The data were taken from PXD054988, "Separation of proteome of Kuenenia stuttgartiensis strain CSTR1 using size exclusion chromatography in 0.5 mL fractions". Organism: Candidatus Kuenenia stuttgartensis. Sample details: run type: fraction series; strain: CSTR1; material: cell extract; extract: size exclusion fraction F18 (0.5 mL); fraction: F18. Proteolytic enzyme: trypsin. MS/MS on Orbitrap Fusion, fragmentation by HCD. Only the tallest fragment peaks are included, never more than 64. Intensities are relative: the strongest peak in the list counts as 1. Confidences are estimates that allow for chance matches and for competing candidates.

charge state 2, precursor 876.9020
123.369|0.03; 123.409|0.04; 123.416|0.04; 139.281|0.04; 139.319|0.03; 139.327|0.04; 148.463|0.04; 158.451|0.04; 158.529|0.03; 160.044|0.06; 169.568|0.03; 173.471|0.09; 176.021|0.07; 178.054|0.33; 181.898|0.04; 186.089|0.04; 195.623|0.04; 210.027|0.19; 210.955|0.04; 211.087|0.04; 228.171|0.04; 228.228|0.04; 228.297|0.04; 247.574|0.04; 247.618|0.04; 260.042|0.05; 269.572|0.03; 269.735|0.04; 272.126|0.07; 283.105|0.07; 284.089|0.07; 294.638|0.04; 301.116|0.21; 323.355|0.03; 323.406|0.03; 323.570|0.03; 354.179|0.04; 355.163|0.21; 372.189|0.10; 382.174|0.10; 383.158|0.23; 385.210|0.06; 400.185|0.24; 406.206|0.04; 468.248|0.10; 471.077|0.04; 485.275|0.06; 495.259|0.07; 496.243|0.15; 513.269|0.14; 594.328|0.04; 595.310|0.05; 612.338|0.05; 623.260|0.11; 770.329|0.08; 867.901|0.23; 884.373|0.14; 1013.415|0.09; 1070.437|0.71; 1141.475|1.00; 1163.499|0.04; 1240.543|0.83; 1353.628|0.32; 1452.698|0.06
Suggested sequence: QGDVIVAGENFGC[Carbamidomethyl]GSSR (99%)
Molecular formula: C71H113N23O27S
Calculated monoisotopic mass: 1751.7897 Da
Mass error: -0.1 ppm
Explained intensity: 71%
Bonds covered: 11 of 16
From protein: 3-isopropylmalate dehydratase small subunit (leuD, Q1Q105)
Residues: 49-65
Fragment matches: 186.089 [b2] | 272.126 [GDV internal] | 283.105 [b3-18] | 284.089 [b3-17] | 301.116 [b3] | 372.189 [a4] | 382.174 [b4-18] | 383.158 [b4-17] | 385.210 [GDVI internal] | 400.185 [b4] | 406.206 [y4] | 485.275 [a5] | 495.259 [b5-18] | 496.243 [b5-17] | 513.269 [b5] | 594.328 [b6-18] | 595.310 [b6-17] | 612.338 [b6] | 623.260 [y6] | 770.329 [y7] | 867.901 [p-18^2] | 884.373 [y8] | 1013.415 [y9] | 1070.437 [y10] | 1141.475 [y11] | 1240.543 [y12] | 1353.628 [y13] | 1452.698 [y14]